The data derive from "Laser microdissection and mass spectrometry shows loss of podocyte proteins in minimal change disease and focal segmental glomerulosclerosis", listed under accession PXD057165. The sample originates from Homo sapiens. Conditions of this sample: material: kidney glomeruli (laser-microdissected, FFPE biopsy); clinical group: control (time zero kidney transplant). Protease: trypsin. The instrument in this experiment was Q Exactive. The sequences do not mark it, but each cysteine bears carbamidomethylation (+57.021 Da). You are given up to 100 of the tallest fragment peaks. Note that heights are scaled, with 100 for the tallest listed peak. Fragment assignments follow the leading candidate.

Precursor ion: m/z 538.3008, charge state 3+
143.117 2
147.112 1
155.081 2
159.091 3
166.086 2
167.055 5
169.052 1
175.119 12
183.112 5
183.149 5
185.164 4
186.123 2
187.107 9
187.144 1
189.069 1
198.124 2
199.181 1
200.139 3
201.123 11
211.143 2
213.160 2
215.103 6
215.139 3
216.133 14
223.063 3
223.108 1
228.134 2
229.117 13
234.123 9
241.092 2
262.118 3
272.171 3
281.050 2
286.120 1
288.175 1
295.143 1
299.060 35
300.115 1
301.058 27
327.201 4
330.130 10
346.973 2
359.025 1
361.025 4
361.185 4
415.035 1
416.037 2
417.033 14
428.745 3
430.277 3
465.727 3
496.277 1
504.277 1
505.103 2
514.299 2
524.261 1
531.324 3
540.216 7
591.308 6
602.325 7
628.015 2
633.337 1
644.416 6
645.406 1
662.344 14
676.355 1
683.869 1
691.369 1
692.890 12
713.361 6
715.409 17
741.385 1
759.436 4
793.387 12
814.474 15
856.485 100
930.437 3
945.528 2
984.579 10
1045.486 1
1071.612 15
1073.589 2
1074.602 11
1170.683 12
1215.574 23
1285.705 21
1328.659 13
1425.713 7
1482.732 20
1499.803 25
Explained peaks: 175.119 y1 | 201.123 a2 | 229.117 b2 | 330.130 internal-DVD | 428.745 y8 2+ | 430.277 y4 | 514.299 y5-NH3 | 531.324 y5 | 644.416 y6 | 692.890 y13 2+ | 759.436 y7 | 856.485 y8 | 984.579 y9 | 1071.612 y10 | 1170.683 y11 | 1285.705 y12 | 1499.803 y14
Call: IDVDVSKPDLTAALR
Conf.: 99%
Modified residues: none; Calculated monoisotopic mass: 1611.8832 Da; Error: -1.6 ppm; Explained intensity: 41%; Cleavages seen: 12 of 14; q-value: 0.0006; Precursor neutral mass: 1611.881 Da; Cleavage: one end was not made by the enzyme; Stretches of unproven order: A12-L14